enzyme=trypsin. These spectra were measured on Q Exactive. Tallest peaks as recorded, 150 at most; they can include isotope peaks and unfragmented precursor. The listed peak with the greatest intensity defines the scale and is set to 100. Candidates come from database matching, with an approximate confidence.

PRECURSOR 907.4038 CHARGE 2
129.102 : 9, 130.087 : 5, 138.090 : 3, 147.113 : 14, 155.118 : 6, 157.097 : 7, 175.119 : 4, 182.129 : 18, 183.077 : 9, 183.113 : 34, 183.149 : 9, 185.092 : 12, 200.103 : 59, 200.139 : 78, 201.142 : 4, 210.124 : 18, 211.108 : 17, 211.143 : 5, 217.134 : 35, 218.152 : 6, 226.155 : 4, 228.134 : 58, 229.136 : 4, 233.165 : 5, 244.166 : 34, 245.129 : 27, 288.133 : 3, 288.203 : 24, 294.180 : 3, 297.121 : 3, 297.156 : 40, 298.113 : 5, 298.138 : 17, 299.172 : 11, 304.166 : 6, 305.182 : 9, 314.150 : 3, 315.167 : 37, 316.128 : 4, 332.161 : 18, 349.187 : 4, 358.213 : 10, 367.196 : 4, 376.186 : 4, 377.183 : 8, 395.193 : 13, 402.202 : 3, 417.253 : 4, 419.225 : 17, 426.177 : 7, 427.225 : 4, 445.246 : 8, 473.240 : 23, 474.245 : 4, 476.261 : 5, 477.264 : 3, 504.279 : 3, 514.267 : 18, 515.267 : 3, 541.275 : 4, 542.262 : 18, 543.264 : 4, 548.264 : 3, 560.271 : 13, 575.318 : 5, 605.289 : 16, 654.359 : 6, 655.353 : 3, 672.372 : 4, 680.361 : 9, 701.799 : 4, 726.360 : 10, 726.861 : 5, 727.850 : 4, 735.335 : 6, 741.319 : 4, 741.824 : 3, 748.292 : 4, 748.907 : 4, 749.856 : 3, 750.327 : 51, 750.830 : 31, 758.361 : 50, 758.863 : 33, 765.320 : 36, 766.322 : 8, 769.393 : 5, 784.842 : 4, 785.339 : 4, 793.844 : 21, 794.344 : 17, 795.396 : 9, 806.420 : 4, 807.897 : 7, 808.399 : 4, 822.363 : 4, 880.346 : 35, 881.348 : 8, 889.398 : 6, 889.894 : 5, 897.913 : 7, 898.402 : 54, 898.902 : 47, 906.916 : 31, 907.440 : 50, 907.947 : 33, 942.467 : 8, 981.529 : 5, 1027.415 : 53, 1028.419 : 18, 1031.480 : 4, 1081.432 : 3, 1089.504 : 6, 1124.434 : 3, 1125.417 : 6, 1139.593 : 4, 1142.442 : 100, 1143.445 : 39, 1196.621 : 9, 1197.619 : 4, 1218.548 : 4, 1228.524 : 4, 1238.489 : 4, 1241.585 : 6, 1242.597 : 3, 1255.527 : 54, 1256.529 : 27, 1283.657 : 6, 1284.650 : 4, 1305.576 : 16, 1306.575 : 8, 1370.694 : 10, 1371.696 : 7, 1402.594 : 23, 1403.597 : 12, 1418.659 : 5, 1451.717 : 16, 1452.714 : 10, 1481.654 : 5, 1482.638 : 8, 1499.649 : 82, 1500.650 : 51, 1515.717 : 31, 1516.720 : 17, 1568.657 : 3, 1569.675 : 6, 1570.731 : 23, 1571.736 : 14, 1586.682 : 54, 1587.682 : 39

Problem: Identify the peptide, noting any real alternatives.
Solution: QVSPFLDFDC[+57.0215]GENSAK (prob. 99%)

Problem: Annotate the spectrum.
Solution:
* 147.113 = y1
* 218.152 = y2
* 305.182 = y3
* 419.225 = y4
* 548.264 = y5
* 605.289 = y6
* 765.320 = y7
* 880.346 = y8
* 1027.415 = y9
* 1142.442 = y10
* 1255.527 = y11
* 1402.594 = y12
* 701.799 = y12^2+
* 1499.649 = y13
* 750.327 = y13^2+
* 1586.682 = y14
* 793.844 = y14^2+
* 228.134 = b2
* 315.167 = b3
* 672.372 = b6
* 129.102 = y1-18
* 130.087 = y1-17
* 402.202 = y4-17
* 748.292 = y7-17
* 1124.434 = y10-18
* 1125.417 = y10-17
* 1238.489 = y11-17
* 741.319 = y13-18^2+
* 1568.657 = y14-18
* 784.842 = y14-18^2+
* 210.124 = b2-18
* 211.108 = b2-17
* 297.156 = b3-18
* 298.138 = b3-17
* 395.193 = b4-17
* 541.275 = b5-18
* 542.262 = b5-17
* 654.359 = b6-18
* 769.393 = b7-18
* 1031.480 = b9-18
* 200.139 = a2
* 898.402 = p-18^2+
* 157.097 = SP-28 internal
* 185.092 = SP internal
* 217.134 = PF-28 internal
* 245.129 = PF internal
* 314.150 = SPF-18 internal
* 332.161 = SPF internal
* 358.213 = PFL internal
* 376.186 = FLD internal
* 445.246 = SPFL internal
* 473.240 = PFLD internal
* 735.335 = PFLDFD internal
* 201.142 = a2 iso1
* 229.136 = b2 iso1
* 474.245 = PFLD internal iso1
* 543.264 = b5-17 iso1
* 655.353 = b6-18 iso1
* 741.824 = y13-18^2+ iso1
* 750.830 = y13^2+ iso1
* 766.322 = y7 iso1
* 785.339 = y14-18^2+ iso1
* 794.344 = y14^2+ iso1
* 881.348 = y8 iso1
* 898.902 = p-18^2+ iso1
* 1028.419 = y9 iso1
* 1143.445 = y10 iso1
* 1256.529 = y11 iso1
* 1403.597 = y12 iso1
* 1500.650 = y13 iso1
* 1569.675 = y14-18 iso1
* 1587.682 = y14 iso1
Another precursor seems to contribute: EWQSSGGTSTISADLFK (2+), giving y2 294.180, b2 316.128, y6 680.361, y9 981.529, y11 1139.593, y12 1196.621, y13 1283.657, y14 1370.694